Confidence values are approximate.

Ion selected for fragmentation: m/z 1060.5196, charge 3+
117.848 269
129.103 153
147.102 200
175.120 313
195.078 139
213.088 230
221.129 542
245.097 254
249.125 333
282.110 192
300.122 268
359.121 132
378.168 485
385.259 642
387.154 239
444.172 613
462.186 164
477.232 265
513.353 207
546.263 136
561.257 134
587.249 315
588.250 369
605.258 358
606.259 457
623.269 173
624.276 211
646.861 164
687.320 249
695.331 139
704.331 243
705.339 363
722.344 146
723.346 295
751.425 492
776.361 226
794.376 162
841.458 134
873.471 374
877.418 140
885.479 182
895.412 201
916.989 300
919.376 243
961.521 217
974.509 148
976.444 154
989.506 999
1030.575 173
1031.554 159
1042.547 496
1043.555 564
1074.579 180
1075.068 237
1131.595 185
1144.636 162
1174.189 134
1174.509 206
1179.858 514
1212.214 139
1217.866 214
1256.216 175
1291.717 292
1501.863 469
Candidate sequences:
#1 [Acetyl]-TSSSGVDNEISLDSPM[Oxidation]PIFNESSTLKPIR, probable
Mods: acetylation on the N-terminus and oxidation on M16; Theoretical neutral mass: 3178.5340 Da; Precursor mass error: +0.9 ppm; Matched intensity: 33%; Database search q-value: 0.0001; Source protein: Sorting assembly machinery 50 kDa subunit (SAM50, P53969); Protein's organism: Saccharomyces cerevisiae; Precursor neutral mass: 3178.537 Da; Residues the ladder does not order: T1-G5, D7-E9, S11-L12, P15-M16, P17-I18, E21-L25, P27-I28
Fragment matches:
117.848 269 unassigned
129.103 153 unassigned
147.102 200 unassigned
175.120 313 y_1
195.078 139 unassigned
213.088 230 b_2-H2O
221.129 542 unassigned
245.097 254 unassigned
249.125 333 unassigned
282.110 192 unassigned
300.122 268 b_3-H2O
359.121 132 int DNE
378.168 485 unassigned
385.259 642 y_3
387.154 239 b_4-H2O
444.172 613 b_5-H2O
462.186 164 b_5
477.232 265 unassigned
513.353 207 y_4
546.263 136 unassigned
561.257 134 b_6
587.249 315 unassigned
588.250 369 unassigned
605.258 358 unassigned
606.259 457 unassigned
623.269 173 unassigned
624.276 211 unassigned
646.861 164 unassigned
687.320 249 unassigned
695.331 139 unassigned
704.331 243 unassigned
705.339 363 unassigned
722.344 146 unassigned
723.346 295 unassigned
751.425 492 y_13^2+
776.361 226 unassigned
794.376 162 unassigned
841.458 134 unassigned
873.471 374 y_15^2+
877.418 140 unassigned
885.479 182 unassigned
895.412 201 unassigned
916.989 300 y_16^2+
919.376 243 b_9
961.521 217 unassigned
974.509 148 y_17^2+
976.444 154 unassigned
989.506 999 unassigned
1030.575 173 y_9
1031.554 159 unassigned
1042.547 496 unassigned
1043.555 564 unassigned
1074.579 180 y_19^2+
1075.068 237 unassigned
1131.595 185 unassigned
1144.636 162 y_10
1174.189 134 unassigned
1174.509 206 unassigned
1179.858 514 unassigned
1212.214 139 unassigned
1217.866 214 unassigned
1256.216 175 unassigned
1291.717 292 y_11
1501.863 469 y_13

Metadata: Taxonomy: Saccharomyces cerevisiae. Enzyme: trypsin. Fragmentation | HCD.